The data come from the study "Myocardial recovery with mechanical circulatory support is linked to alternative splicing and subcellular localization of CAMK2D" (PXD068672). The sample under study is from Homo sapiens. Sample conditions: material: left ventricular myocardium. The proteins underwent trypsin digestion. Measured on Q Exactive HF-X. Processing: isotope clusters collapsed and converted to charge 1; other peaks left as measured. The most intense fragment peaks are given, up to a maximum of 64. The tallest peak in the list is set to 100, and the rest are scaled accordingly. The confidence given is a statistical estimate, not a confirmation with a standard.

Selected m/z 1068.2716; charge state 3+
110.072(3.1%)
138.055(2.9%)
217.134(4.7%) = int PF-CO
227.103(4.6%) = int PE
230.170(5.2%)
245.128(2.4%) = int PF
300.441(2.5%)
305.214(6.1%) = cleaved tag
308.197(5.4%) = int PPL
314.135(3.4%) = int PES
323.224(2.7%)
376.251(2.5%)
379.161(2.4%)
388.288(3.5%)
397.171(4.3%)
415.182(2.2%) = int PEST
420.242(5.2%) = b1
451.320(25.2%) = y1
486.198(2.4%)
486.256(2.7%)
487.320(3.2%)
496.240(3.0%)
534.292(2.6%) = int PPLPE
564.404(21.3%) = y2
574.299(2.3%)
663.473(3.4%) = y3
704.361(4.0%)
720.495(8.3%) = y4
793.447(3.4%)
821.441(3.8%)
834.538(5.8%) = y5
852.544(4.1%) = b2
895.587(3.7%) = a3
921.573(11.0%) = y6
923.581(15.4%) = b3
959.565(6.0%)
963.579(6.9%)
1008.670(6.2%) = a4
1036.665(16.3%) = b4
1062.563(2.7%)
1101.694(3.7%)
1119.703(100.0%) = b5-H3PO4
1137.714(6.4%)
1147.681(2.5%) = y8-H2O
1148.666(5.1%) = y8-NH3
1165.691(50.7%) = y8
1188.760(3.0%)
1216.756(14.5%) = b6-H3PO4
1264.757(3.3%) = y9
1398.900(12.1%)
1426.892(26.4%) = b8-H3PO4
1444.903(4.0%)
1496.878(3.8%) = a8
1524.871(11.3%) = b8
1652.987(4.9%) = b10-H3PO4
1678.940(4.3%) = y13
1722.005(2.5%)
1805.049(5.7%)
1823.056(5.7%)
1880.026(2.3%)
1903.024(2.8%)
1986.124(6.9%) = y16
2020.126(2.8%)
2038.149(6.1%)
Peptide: (+304.21)-DK(+304.21)AIT(+79.97)PPLPESTVPFSNGVLK(+304.21)
Probability correct: 0.95
Other contenders: n/a
Calculated mass: 3201.7872 Da; Share of listed intensity explained: 76%; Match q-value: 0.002; Taxon: Homo sapiens; Measured neutral mass: 3201.793 Da; Residues the ladder does not order: P6-L8, P9-T12, P14-F15